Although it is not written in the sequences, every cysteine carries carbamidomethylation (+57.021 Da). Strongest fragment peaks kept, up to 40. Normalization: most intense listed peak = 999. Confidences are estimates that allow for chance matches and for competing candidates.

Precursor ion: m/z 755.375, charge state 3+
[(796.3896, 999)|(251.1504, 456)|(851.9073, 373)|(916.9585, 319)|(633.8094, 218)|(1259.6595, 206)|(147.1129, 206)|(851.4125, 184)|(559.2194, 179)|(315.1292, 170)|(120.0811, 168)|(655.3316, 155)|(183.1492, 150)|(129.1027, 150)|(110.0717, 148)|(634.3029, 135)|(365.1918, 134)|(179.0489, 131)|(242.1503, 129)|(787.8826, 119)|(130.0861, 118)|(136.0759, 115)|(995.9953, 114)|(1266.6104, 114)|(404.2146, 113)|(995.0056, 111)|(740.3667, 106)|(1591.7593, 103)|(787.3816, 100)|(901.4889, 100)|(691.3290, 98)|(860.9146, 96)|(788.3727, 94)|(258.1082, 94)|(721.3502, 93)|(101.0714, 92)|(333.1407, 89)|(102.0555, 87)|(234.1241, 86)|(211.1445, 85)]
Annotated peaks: {"147.1129": "y1", "1266.6104": "y10", "633.8094": "y10^2", "691.3290": "y11^2", "1591.7593": "y13", "796.3896": "y13^2", "916.9585": "y15^2", "995.0056": "y17^2", "333.1407": "b4", "129.1027": "y1-H2O", "130.0861": "y1-NH3", "787.3816": "y13-H2O^2", "787.8826": "y13-NH3^2", "851.4125": "y14-H2O^2", "851.9073": "y14-NH3^2", "258.1082": "b3-H2O", "315.1292": "b4-H2O", "183.1492": "int(PL-CO)", "211.1445": "int(PL)", "242.1503": "int(LQ)", "101.0714": "Q immonium", "102.0555": "E immonium", "110.0717": "H immonium", "120.0811": "F immonium", "136.0759": "Y immonium"}
Sequence: SSTGVLQPLDGFGELCHRYK
Estimated probability: 0.90
Alternative assignments: nothing close
Formula: C99H154N28O31S; Calculated monoisotopic mass: 2263.1056 Da; Cleavages seen: 7 of 19; Protein match: Alanine--glyoxylate aminotransferase (AGXT, P21549); Position in protein: 158-177; Neutral mass: 2263.103 Da; Stretches of unproven order: S1-T3, L6-Q7, P8-L9, G11-Y19

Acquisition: Source organism: Homo sapiens. The sample: method: Q Exactive, LC-MS/MS. Fragmented by HCD.